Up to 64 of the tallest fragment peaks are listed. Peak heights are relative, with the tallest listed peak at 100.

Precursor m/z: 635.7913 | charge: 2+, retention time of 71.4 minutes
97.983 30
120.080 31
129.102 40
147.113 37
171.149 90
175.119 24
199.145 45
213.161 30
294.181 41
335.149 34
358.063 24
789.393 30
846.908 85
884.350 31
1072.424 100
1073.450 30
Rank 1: VVSTAFSEDC[Carbamidomethyl]R [good]
Modifications: carbamidomethylation on C10
Calculated mass: 1269.5660 Da
Precursor error: +1.6 ppm
Backbone bonds with an ion: 4 of 10
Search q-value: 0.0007
Source protein: BCAS3 WD40 domain-containing protein (CELE_F56C9.10, A0A486WY26)
Protein positions: 549-559
Taxon: Caenorhabditis elegans
Measured neutral mass: 1269.568 Da
Order taken from the database: S3-T4, A5-D9
Fragment assignments:
- immonium F, 120.08
- a2, 171.15
- y1, 175.12
- b2, 199.15
- y2, 335.15
- y7, 884.35
- y9, 1072.42

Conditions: Sampled organism(s): Caenorhabditis elegans. The study asks how C. elegans encodes a learned salt concentration, and seeks neuronal targets of the kinase PKC-1. Neuron-specific proteins were biotinylated by pan-neuronal TurboID and enriched with streptavidin. Total and phosphopeptide profiles were then compared between pkc-1 loss-of-function mutants and worms expressing gain-of-function pkc-1 pan-neuronally, in triplicate. Young adult worms sonicated in PTS buffer; biotinylated proteins enriched on streptavidin agarose; reduced, alkylated, trypsin digested, detergent removed, C18 desalted. The sample: material: whole animals, neuronal proteins labelled by TurboID; genotype: pkc-1(nj3) loss of function; pan-neuronal TurboID; time: young adult; extract: streptavidin-enriched proteins, total peptides. Proteins were proteolysed with trypsin. Spectra were acquired by HCD fragmentation; the instrument was Q Exactive HF.